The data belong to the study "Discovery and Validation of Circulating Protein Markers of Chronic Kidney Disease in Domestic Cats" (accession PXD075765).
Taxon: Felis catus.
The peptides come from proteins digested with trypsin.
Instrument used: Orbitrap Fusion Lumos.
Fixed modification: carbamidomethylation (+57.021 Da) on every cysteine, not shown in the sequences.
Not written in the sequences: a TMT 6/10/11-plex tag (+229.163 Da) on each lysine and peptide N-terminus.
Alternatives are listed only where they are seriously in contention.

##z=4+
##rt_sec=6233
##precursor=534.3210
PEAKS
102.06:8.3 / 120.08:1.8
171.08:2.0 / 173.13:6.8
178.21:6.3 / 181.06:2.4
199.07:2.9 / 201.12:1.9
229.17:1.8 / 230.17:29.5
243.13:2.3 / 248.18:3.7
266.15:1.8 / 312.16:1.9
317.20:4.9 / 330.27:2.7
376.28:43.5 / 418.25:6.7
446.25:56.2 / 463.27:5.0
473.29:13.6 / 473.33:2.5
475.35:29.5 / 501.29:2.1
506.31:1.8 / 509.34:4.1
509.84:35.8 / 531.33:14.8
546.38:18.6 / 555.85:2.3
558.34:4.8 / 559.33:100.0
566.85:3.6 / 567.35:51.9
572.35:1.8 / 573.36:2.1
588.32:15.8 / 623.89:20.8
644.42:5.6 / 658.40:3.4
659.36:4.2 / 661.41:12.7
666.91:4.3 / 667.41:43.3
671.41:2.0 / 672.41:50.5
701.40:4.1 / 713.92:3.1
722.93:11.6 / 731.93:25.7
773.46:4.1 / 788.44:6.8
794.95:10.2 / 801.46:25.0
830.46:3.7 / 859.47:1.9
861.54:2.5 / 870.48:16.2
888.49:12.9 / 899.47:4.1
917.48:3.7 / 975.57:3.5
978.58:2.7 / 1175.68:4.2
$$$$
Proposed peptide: SELLESLDKDAVK, probability 99%
Modified residues: only the fixed ones | Theoretical neutral mass: 2133.2501 Da | Precursor mass error: +2.2 ppm | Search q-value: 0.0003 | Neutral mass: 2133.255 Da | Residues the ladder does not order: none
Peak identities:
mz,ion
102.06,E immonium
173.13,int. SL-28
201.12,int. SL
230.17,intact tag
243.13,int. EL
317.20,b1
376.28,y1
418.25,a2
446.25,b2
473.29,int. DK
475.35,y2
509.84,y5^2
531.33,a3
546.38,y3
559.33,b3
567.35,y6^2
588.32,int. DKD
623.89,y7^2
644.42,a4
658.40,y8-18^2
659.36,int. DKDA
661.41,y4
667.41,y8^2
672.41,b4
701.40,int. LDKD
722.93,y9-18^2
731.93,y9^2
773.46,a5
794.95,b10^2
801.46,b5
830.46,b11^2
870.48,b6-18
888.49,b6